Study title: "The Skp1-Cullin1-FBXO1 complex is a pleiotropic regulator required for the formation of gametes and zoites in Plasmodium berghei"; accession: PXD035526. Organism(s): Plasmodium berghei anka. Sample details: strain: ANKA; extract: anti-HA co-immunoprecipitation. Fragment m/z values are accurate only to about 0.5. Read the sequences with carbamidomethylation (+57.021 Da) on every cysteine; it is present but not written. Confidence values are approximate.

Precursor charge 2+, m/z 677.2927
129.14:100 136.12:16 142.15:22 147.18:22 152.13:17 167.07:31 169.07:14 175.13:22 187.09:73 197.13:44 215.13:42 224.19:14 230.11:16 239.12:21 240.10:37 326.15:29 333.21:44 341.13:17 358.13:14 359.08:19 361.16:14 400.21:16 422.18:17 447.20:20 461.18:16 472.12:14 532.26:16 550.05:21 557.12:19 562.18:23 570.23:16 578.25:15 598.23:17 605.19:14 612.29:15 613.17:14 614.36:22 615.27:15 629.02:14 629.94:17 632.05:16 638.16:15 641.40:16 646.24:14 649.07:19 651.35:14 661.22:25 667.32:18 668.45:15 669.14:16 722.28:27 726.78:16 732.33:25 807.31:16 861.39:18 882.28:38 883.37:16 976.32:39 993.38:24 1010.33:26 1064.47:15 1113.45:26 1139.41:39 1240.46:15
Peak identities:
y3	333.21
y4	461.18
y5	562.18
y6	722.28
y7	882.28
y8	1010.33
y9	1139.41
y9++	570.23
y10	1240.46
b2	215.13
b4	472.12
b2-H2O	197.13
b3-H2O	326.15
a2	187.09
y8-NH3 or a8	993.38
y7 isotope	883.37
Rank 1: LTEQCCTQKEG - 0.99
Modifications: only the fixed ones | Chemical formula: C52H88N16O22S2 | Mass error: +0.6 ppm | Intensity explained: 33% | Bonds covered: 8 of 10 | Neutral mass: 1352.571 Da